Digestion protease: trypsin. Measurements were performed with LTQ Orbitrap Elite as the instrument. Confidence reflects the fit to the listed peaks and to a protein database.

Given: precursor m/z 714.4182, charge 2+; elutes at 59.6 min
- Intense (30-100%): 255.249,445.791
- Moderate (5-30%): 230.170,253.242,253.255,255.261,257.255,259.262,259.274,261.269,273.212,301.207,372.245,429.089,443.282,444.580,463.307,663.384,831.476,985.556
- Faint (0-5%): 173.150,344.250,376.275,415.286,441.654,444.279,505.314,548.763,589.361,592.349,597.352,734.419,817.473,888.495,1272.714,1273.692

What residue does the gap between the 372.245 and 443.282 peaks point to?
The distance between the peaks is 71.037, which fits the residue mass of alanine (A), 71.037.

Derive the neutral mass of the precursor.
Computed: 1426.822 Da. Method: (m/z − 1.00728) × 2.

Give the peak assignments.
376.28 [y1]; 463.31 [y2]; 592.35 [y3]; 663.38 [y4]; 734.42 [y5]; 831.48 [y6]; 888.50 [y7]; 985.56 [y8]; 301.21 [b1]; 372.25 [b2]; 443.28 [b3]; 597.35 [b5]; 273.21 [a1]; 344.25 [a2]; 415.29 [a3]; 230.17 [cleaved tag]

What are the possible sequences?
(tmt)-AAAPGPAAESK(tmt), almost certain, 99%

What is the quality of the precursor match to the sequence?
The theoretical value, m/z 714.4166, yields a relative error of +2.3 ppm.